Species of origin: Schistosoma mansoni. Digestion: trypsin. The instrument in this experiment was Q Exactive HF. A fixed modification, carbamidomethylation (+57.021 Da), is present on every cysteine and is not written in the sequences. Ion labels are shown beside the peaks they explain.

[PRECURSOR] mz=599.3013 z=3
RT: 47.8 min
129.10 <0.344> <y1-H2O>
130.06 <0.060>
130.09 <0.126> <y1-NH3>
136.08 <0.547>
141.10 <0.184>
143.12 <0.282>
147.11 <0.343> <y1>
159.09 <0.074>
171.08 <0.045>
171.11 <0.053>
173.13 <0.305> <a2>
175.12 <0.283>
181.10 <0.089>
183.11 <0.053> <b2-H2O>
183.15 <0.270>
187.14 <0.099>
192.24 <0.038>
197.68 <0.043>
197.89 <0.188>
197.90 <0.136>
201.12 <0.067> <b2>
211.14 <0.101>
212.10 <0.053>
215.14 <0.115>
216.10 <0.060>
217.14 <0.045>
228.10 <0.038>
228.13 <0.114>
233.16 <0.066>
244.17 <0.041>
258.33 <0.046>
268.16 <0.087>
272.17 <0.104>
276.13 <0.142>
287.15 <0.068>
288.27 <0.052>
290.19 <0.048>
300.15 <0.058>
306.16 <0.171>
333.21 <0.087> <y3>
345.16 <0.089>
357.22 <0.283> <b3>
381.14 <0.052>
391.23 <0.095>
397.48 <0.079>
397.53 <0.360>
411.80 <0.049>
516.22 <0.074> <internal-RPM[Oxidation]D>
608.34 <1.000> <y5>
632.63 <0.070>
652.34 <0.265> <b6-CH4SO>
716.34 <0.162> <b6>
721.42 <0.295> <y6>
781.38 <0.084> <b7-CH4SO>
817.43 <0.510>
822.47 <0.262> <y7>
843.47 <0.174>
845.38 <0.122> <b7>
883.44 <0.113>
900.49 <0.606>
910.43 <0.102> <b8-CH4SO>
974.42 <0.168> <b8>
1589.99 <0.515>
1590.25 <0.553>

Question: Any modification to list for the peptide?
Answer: Yep: oxidation on M5.

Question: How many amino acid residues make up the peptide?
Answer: Number of residues: 15.

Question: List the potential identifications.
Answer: SLRPM[Oxidation]DEETIFQSVK
Confidence: secure, 99%
Runners-up: n/a